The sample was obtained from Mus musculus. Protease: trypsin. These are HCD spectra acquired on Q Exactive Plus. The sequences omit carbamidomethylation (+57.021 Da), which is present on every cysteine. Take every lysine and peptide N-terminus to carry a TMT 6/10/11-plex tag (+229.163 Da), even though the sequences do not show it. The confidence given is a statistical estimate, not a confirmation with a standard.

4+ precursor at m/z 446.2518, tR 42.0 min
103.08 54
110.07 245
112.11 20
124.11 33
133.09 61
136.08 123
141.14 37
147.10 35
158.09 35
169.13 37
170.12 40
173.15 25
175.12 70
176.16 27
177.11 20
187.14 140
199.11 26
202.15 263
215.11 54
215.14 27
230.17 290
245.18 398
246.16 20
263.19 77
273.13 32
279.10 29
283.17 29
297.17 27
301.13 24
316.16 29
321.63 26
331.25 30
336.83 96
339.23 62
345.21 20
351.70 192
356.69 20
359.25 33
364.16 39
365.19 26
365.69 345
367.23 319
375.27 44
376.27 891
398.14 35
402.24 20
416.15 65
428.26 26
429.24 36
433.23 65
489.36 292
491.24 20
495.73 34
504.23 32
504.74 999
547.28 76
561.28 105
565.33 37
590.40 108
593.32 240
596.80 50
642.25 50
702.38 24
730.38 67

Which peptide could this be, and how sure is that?
HPEHYDLATLK
Assignment confidence: 0.99

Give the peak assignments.
110.07 = immonium H, 136.08 = immonium Y, 187.14 = TL-CO internal, 215.14 = TL internal, 230.17 = whole tag, 245.18 = y2++, 273.13 = HY-CO internal, 279.10 = YD internal, 297.17 = b3++, 301.13 = HY internal, 336.83 = b6+++, 339.23 = a1, 356.69 = b4-H2O++, 359.25 = y1-NH3, 364.16 = PEH internal, 365.69 = b4++, 367.23 = b1, 376.27 = y1, 416.15 = HYD internal, 489.36 = y2, 495.73 = b6-H2O++, 504.74 = b6++, 561.28 = b7++, 565.33 = a3, 590.40 = y3, 593.32 = b3, 596.80 = b8++, 642.25 = PEHYD internal, 702.38 = a4, 730.38 = b4

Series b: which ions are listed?
b1, b3, b4, b6, b7 and b8.